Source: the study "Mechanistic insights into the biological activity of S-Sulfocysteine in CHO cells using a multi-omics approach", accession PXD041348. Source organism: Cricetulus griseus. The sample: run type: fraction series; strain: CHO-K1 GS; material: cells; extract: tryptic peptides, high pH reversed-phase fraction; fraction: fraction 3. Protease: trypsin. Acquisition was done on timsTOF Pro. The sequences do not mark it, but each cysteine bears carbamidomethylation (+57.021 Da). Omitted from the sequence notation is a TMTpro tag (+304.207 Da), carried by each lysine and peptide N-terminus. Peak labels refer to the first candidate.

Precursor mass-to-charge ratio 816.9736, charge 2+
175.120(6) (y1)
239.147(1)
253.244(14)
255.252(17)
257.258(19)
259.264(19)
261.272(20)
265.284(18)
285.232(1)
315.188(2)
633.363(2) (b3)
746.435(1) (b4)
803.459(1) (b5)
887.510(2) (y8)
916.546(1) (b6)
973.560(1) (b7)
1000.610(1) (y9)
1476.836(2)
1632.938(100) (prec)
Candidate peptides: {"AQELGLGCVLIR": "90%"}
Molecular formula: C65[13C]7H126N18[15N]2O20S
Mass error: -1.7 ppm
Intensity explained: 50%
Bond coverage: 6 of 11
Measured neutral mass: 1631.933 Da
Termini: one end was not made by the enzyme
Stretches of unproven order: A1-E3, C8-I11